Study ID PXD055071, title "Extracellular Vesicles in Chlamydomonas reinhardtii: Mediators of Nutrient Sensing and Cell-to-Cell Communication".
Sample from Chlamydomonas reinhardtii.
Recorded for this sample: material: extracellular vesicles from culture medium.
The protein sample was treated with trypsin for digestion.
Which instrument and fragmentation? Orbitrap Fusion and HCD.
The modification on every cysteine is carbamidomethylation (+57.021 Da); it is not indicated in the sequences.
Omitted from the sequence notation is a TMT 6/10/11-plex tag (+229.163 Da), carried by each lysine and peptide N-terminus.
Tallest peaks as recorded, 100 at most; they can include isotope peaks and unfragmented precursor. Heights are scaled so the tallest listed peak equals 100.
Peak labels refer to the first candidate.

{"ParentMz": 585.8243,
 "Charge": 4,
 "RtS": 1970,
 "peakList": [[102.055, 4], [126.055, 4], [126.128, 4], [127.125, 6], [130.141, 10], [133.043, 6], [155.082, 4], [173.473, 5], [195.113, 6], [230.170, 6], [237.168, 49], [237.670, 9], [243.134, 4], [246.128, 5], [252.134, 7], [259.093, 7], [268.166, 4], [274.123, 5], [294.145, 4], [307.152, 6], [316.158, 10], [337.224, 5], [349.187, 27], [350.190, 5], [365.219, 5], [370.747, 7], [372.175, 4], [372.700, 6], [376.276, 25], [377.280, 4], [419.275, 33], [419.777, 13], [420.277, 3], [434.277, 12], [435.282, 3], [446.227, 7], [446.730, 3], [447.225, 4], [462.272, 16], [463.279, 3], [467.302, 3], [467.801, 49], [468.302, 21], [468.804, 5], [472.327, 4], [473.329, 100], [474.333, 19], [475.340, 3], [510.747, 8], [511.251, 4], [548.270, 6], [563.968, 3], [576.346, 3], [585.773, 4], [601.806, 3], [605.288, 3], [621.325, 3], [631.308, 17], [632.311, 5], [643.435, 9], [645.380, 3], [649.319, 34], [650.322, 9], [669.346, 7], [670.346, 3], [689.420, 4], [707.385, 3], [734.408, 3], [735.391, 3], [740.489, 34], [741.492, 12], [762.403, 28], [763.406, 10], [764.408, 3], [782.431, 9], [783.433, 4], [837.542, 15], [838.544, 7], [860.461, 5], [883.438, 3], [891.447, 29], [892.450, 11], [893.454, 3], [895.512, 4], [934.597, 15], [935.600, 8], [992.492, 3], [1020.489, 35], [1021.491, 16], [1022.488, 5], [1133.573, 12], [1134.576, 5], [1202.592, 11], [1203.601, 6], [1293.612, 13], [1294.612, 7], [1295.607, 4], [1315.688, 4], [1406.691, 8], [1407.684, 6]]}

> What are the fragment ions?
immonium E 102.055
reporter ion 126.128
reporter ion 127.125
reporter ion 130.141
immonium C(cam) 133.043
int. PG 155.082
int. PP 195.113
whole tag 230.170
y(2)^2+ 237.168
y(2)^2+ 13C 237.670
int. LE 243.134
int. LC-CO 246.128
int. PPG 252.134
int. EE 259.093
int. PGL 268.166
int. LC 274.123
int. PPPG 349.187
int. PPPG 13C 350.190
int. PPGL 365.219
y(5)^2+ 370.747
int. LEE 372.175
y(1) 376.276
y(1) 13C 377.280
y(6)^2+ 419.275
y(6)^2+ 13C 419.777
y(6)^2+ 13C2 420.277
b(2) 447.225
int. PPPGL 462.272
int. PPPGL 13C 463.279
y(7)^2+ 467.801
y(7)^2+ 13C 468.302
y(7)^2+ 13C2 468.804
y(2) 473.329
y(2) 13C 474.333
y(2) 13C2 475.340
b(3) 548.270
a(4) 621.325
b(4)-H2O 631.308
b(4)-H2O 13C 632.311
y(4) 643.435
b(4) 649.319
b(4) 13C 650.322
a(5) 734.408
y(5) 740.489
y(5) 13C 741.492
b(5) 762.403
b(5) 13C 763.406
b(5) 13C2 764.408
y(6) 837.542
y(6) 13C 838.544
b(6) 891.447
b(6) 13C 892.450
b(6) 13C2 893.454
y(7) 934.597
y(7) 13C 935.600
a(7) 992.492
b(7) 1020.489
b(7) 13C 1021.491
b(7) 13C2 1022.488
b(8) 1133.573
b(8) 13C 1134.576
b(9) 1293.612
b(9) 13C 1294.612
b(9) 13C2 1295.607
b(10) 1406.691
b(10) 13C 1407.684

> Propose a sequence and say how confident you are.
{"GCTTLEELCIPPPGLPK": "firm"}

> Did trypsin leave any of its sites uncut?
The peptide contains none.

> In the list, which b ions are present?
b2, b3, b4, b5, b6, b7, b8, b9 and b10.